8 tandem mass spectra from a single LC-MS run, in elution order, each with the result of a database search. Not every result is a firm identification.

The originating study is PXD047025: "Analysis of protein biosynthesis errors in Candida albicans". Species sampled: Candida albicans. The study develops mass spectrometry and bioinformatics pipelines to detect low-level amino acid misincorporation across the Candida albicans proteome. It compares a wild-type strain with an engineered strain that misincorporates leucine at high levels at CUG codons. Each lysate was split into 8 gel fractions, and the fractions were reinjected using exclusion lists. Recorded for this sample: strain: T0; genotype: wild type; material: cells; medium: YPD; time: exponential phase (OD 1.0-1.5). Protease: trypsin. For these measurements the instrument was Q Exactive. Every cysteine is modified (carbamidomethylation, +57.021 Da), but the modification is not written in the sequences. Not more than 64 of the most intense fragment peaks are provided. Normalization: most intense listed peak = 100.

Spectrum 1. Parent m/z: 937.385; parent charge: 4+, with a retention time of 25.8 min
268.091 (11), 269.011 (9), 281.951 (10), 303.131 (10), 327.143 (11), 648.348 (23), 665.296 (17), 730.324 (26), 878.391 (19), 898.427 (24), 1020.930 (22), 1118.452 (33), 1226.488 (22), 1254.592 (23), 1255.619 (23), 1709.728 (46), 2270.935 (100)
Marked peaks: {"internal SNT": 303.131, "y6": 648.348, "b6": 665.296, "y14(2+)": 730.324, "y8": 898.427, "b12": 1226.488, "y16": 1709.728, "y22": 2270.935}
Sequences that fit:
  KGNDSYGSSNTDSYGSSNTDSYGSSNTDSYGSSNKR (60%)
  another sequence or form (40%)

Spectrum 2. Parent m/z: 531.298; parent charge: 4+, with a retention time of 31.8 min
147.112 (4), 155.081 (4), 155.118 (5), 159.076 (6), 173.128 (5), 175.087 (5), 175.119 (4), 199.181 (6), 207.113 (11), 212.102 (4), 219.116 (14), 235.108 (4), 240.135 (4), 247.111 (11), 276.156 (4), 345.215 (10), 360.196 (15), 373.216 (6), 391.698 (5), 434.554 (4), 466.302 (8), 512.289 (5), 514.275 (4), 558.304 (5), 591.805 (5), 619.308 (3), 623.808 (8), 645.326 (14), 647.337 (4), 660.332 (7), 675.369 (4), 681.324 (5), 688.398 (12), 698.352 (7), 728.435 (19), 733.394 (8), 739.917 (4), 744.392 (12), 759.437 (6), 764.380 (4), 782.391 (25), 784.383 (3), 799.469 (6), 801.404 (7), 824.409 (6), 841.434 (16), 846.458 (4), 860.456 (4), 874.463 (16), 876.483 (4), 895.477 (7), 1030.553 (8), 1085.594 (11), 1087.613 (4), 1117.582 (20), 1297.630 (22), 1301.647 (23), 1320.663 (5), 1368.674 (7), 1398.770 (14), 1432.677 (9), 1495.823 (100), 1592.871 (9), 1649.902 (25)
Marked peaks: {"y1": 147.112, "a2": 219.116, "b2": 247.111, "y2": 276.156, "b3": 360.196, "b5-CH4SO": 466.302, "b5-H2O": 512.289, "y6": 728.435, "y7": 799.469, "y10": 1085.594, "y14": 1398.770, "y15": 1495.823, "y16": 1592.871, "y17": 1649.902}
Sequences that fit:
  M[+15.9949]VLIGPPGAGKGTQAPNLKEK (99%)
PTMs: oxidation on M1 | Chemical formula: C93H160N26O28S | Matched intensity: 39% | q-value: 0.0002

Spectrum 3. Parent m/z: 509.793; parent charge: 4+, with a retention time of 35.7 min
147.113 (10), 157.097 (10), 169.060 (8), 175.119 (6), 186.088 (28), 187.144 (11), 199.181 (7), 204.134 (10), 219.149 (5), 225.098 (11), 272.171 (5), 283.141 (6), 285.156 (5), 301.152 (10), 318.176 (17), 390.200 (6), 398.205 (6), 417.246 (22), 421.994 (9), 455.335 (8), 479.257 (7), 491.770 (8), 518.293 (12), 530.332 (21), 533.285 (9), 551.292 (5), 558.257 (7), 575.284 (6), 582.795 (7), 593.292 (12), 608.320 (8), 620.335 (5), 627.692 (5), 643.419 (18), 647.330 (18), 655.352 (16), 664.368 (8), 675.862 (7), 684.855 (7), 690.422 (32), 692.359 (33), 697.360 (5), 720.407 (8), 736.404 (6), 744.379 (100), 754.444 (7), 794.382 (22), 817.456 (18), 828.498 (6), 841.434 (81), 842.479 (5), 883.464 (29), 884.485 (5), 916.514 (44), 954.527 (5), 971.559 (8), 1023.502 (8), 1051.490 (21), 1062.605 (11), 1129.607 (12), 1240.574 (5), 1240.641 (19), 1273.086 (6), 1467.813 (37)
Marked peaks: {"y1": 147.113, "b2": 157.097, "y2": 204.134, "y3-NH3": 301.152, "y3": 318.176, "y4": 417.246, "y5": 530.332, "y6": 643.419, "y7-NH3": 754.444, "y9-NH3": 954.527, "y9": 971.559, "y14": 1467.813}
Sequences that fit:
  GVGQVKPGDKVEAQLLVNGK (90%)
PTMs: none | Chemical formula: C89H154N26O28 | Matched intensity: 19% | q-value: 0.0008
Looks chimeric with: FGKNM[+15.9949]KEEALQQFVDLHKNEK (5+), giving y3 390.200, y4 518.293, y5 655.352, y7 883.464, b9 1051.490, y9 1129.607

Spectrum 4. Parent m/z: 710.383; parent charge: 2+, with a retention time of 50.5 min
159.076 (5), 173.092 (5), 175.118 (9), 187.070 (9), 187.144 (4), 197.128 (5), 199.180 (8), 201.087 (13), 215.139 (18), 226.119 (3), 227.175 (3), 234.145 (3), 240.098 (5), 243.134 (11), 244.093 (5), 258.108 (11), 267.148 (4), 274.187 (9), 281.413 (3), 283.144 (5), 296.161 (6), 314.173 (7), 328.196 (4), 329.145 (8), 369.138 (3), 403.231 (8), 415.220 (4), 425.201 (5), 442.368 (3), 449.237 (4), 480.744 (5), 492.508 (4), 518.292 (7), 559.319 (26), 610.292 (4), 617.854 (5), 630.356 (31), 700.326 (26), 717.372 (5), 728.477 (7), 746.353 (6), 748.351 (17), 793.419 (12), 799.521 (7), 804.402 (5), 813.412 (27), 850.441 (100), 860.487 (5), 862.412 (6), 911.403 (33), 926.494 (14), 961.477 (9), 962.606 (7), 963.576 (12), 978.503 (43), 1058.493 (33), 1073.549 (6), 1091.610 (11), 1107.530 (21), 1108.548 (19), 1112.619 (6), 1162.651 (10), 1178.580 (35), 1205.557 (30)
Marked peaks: {"a2": 159.076, "y1": 175.118, "b2": 187.070, "b3-H2O": 240.098, "b3": 258.108, "b4": 329.145, "y6": 728.477, "y7": 799.521, "y9": 1091.610, "y10": 1162.651}
Sequences that fit:
  DAAAEYAQLLAKR (90%)
PTMs: none | Chemical formula: C62H102N18O20 | Matched intensity: 10% | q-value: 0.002
Looks chimeric with: ELAEQGYAGVEVR (2+), giving b2 243.134, y2 274.187, b3 314.173, y3 403.231, y5 559.319, y6 630.356, y7 793.419, y8 850.441, y9 978.503, y11 1178.580

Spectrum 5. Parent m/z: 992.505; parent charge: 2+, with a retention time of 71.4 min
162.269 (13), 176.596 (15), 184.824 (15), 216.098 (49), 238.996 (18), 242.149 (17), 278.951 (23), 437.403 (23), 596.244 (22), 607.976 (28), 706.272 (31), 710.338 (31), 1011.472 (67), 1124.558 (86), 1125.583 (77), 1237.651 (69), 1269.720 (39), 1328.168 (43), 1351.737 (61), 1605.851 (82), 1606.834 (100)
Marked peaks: {"b2": 216.098, "y9": 1011.472, "y10": 1124.558, "y11": 1237.651, "y15": 1605.851}
Sequences that fit:
  SQYPGTLIITEATFASER (90%)
PTMs: none | Chemical formula: C88H138N22O30 | Matched intensity: 39% | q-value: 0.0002

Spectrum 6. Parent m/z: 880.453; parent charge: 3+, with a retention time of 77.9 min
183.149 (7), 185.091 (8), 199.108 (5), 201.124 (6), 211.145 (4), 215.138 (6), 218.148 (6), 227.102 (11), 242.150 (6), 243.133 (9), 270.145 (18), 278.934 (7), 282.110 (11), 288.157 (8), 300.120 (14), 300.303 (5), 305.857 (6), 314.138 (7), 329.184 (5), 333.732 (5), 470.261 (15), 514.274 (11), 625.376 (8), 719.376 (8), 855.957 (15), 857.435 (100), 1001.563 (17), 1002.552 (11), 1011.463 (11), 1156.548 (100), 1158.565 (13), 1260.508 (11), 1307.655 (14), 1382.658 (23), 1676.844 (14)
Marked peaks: {"internal SP": 185.091, "internal PE-CO": 199.108, "y2-NH3": 201.124, "y2": 218.148, "internal PE": 227.102, "internal LQ": 242.150, "b3-H2O": 270.145, "internal PSD-H2O": 282.110, "b3": 288.157, "internal PSD": 300.120, "internal SLQ": 329.184, "b5-H2O": 470.261, "y8": 857.435, "y11": 1156.548, "y13": 1382.658}
Sequences that fit:
  SSLISLQSLLQSPEPSDPQDAEVAK (60%)
  another sequence or form (40%)

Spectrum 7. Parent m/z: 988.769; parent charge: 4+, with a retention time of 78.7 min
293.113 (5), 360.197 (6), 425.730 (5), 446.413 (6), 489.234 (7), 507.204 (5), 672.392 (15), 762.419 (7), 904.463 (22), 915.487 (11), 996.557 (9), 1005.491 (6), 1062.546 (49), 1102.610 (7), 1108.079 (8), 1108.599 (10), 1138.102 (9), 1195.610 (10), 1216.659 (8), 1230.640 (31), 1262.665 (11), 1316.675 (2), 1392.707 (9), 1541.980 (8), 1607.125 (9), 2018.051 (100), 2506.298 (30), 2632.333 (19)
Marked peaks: {"internal YE": 293.113, "internal PVYE": 489.234, "y6": 672.392, "b17(2+)": 904.463, "y8": 915.487, "y9": 1062.546, "y11": 1262.665, "y12-NH3": 1316.675, "b19": 2018.051, "b23": 2506.298}
Sequences that fit:
  KLTTIVDVSADTTNPHNPIPVYEIATVFNEPTVEVK (60%)
  another sequence or form (40%)

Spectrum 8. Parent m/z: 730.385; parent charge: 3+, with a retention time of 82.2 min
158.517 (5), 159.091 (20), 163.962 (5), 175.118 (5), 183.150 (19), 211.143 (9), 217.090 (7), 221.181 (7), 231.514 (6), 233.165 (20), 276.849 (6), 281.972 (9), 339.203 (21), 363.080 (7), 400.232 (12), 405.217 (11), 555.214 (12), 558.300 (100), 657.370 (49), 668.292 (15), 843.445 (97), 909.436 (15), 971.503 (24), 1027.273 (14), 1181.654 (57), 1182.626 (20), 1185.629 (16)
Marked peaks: {"imm W": 159.091, "y1": 175.118, "internal PI-CO": 183.150, "internal PI": 211.143, "a2": 233.165, "internal PIQ": 339.203, "y4": 400.232, "y6": 558.300, "y7": 657.370, "b5": 668.292, "y8": 843.445, "b7": 909.436, "y9": 971.503, "y11": 1181.654}
Sequences that fit:
  FIEDYLQVPIQWVGTGPAR (99%)
PTMs: none | Chemical formula: C103H153N25O28 | Matched intensity: 79% | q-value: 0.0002